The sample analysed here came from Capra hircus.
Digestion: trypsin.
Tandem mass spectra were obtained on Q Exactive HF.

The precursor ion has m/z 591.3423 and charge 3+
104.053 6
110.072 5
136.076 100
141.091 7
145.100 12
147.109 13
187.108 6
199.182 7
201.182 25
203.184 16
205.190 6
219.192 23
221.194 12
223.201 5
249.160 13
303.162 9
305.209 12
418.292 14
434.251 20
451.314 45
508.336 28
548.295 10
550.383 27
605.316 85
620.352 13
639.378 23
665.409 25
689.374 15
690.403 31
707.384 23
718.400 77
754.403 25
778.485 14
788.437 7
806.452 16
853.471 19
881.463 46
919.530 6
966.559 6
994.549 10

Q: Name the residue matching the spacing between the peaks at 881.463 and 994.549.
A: Gap 113.086: leucine or isoleucine (L/I), residue mass 113.084.

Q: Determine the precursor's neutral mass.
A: Evaluating 3 × (m/z − 1.00728) gives 1771.005 Da.

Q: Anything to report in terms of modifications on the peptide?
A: Yes. Modification list: an iTRAQ 8-plex tag on the N-terminus and an iTRAQ 8-plex tag on K10.

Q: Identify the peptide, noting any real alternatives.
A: [iTRAQ8plex]-ENGIYLIDVK[iTRAQ8plex] (prob. 90%)

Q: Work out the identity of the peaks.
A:
Imm-Y	136.076
tag ion	305.209
b1	434.251
y1	451.314
b2	548.295
y2	550.383
b3	605.316
y3	665.409
a4	690.403
b4	718.400
y4	778.485
a5	853.471
b5	881.463
b6	994.549